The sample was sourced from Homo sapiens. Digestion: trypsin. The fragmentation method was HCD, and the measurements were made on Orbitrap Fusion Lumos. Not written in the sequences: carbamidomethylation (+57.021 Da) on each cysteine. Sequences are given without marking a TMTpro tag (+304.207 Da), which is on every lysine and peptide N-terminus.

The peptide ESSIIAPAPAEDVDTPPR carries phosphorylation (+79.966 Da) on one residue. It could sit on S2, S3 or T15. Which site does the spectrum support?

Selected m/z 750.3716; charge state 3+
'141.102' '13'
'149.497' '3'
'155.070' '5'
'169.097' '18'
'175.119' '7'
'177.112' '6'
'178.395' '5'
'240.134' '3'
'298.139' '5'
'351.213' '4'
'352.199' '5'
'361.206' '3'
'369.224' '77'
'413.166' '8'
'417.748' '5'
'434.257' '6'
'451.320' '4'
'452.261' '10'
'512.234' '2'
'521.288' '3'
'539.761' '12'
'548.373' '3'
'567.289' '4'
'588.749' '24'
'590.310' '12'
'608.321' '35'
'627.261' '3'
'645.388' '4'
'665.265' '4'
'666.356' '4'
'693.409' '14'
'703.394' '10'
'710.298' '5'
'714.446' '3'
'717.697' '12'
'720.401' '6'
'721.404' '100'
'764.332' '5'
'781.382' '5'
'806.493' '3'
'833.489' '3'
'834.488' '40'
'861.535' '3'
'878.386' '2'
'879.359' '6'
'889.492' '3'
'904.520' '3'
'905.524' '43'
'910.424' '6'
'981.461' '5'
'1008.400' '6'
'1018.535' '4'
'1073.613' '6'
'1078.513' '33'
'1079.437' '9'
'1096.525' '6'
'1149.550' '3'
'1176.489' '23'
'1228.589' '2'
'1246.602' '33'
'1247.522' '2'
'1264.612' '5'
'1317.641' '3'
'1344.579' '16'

The site turns out to be T15: ESSIIAPAPAEDVDT(+79.97)PPR. Evidence: b4 at 721.404, b5 at 834.488 and b6 at 905.524. Fits T15. Does not fit S3. A modification at T15 accounts for b4 at 721.404, b5 at 834.488 and b6 at 905.524, whereas one at S2 does not.

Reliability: secure
Identified fragments:
b4: 721.404
y3: 369.224
b6: 905.524
b5: 834.488
b3: 608.321
y10-H3PO4: 1078.513
y12-H3PO4: 1246.602
y10 2+: 588.749
y10: 1176.489
internal AP: 169.097
y12: 1344.579
a4: 693.409
internal AP-CO: 141.102
b3-H2O: 590.310
y10-H3PO4 2+: 539.761
b4-H2O: 703.394
y4-H3PO4: 452.261
y9: 1079.437
internal PAED: 413.166
y1: 175.119
y8-H3PO4: 910.424
b1: 434.257
b8: 1073.613
y8: 1008.400
y7: 879.359
y6: 764.332
internal PAE: 298.139
y7-H3PO4: 781.382
y9-H3PO4: 981.461
y3-NH3: 352.199
y5-H3PO4: 567.289
y5: 665.265
y6-H3PO4: 666.356
y3-H2O: 351.213
y11-H3PO4: 1149.550
y13-H3PO4: 1317.641
internal APA: 240.134
b2: 521.288
a5: 806.493
internal PAEDVD: 627.261
internal PAEDV: 512.234
y11: 1247.522